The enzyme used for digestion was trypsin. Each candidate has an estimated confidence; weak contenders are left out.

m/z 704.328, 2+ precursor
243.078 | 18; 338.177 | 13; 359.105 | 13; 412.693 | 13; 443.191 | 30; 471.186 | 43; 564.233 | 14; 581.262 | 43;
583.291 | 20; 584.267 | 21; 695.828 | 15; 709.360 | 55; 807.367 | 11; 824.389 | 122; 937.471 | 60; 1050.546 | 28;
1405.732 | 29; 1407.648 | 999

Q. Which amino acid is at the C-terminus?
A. Arginine [R].

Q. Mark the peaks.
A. 338.177 (y2 +YR); 581.262 (y4 +NE); 709.360 (y5 +K); 824.389 (y6 +D); 412.693 (y6++); 937.471 (y7 +L); 1050.546 (y8 +L); 583.291 (y9++ +D); 243.078 (b2 +[Gln->pyro-Glu]-QM); 471.186 (b4 +DL); 584.267 (b5 +L); 564.233 (y4-NH3); 807.367 (y6-NH3); 443.191 (a4); 1407.648 (prec)

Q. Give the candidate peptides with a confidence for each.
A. [Gln->pyro-Glu]-QMDLLDKNEYR
How sure: 0.99